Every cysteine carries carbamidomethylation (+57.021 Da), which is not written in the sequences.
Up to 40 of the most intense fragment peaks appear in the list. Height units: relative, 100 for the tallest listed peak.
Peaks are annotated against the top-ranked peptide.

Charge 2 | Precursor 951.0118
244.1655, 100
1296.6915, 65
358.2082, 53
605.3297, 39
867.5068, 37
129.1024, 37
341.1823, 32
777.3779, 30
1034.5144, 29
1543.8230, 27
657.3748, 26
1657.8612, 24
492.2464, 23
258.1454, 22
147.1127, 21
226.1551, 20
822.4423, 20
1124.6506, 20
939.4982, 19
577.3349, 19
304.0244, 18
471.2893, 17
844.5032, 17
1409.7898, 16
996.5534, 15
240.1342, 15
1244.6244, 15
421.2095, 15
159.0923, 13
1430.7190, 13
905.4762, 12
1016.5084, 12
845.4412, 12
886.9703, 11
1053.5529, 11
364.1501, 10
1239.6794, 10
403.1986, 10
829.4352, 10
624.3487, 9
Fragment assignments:
ion	m/z
y1 +K	147.1127
y2 +P	244.1655
y3 +N	358.2082
y4 +I	471.2893
y5 +W	657.3748
y7 +PI	867.5068
y8 +E	996.5534
y9 +K	1124.6506
y10 +D	1239.6794
y11 +G	1296.6915
y12 +I	1409.7898
y14++ +YA	822.4423
y15++ +E	886.9703
b2 +KE	258.1454
b3 +Y	421.2095
b4 +A	492.2464
b5 +I	605.3297
b7 +GD	777.3779
b8 +K	905.4762
b9 +E	1034.5144
b12 +PIW	1430.7190
b13 +I	1543.8230
b14 +N	1657.8612
b14++	829.4352
y1-H2O	129.1024
y2-H2O	226.1551
y3-NH3	341.1823
b2-H2O	240.1342
b3-H2O	403.1986
b9-H2O	1016.5084
a5	577.3349
int EYA	364.1501
int PIWIN	624.3487
immonium W	159.0923
Best candidate: KEYAIGDKEPIWINPK
Confidence: 0.99
Modifications: none; Protein: Biotin sulfoxide reductase (bisC, A0AAI8MPH3); Species: Helicobacter cinaedi; Neutral mass: 1900.009 Da

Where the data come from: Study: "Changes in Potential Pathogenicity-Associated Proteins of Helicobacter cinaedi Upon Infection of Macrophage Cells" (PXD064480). The sample comes from Helicobacter cinaedi CCUG 18818 = ATCC BAA-847. Experimental condition: strain: ATCC BAA-847. For digestion, trypsin was used. Recorded on Q Exactive HF.